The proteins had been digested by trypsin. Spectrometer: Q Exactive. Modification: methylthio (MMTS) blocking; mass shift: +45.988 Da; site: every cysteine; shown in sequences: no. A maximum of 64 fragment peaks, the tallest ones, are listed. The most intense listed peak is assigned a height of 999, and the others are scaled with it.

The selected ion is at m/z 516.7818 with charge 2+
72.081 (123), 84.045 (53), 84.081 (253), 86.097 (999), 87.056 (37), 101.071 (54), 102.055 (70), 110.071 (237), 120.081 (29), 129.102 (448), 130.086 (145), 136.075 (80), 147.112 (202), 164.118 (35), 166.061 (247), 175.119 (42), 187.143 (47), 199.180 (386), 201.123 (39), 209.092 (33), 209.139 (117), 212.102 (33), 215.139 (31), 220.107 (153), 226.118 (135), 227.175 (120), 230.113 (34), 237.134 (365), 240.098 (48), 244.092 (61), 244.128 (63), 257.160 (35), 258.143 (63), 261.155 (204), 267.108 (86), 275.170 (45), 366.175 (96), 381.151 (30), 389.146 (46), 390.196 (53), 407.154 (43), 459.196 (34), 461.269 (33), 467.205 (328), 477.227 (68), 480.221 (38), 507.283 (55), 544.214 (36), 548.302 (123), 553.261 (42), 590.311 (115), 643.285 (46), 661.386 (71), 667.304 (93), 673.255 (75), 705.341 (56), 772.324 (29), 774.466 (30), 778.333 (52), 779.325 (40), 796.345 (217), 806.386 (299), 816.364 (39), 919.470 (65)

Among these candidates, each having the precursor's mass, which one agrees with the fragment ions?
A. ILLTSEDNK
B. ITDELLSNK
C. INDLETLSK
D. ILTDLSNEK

Answer D: ILTDLSNEK.

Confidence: 0.98
Fragment assignments:
86.097,Imm-L/I
129.102,y1-H2O
199.180,a2
806.386,y7
84.081,Imm-K-NH3
147.112,y1
130.086,y1-NH3
227.175,b2
590.311,y5
102.055,Imm-E
477.227,y4
919.470,y8
258.143,y2-H2O
705.341,y6
390.196,y3
84.045,Imm-E-H2O
87.056,Imm-N
230.113,y4-H2O++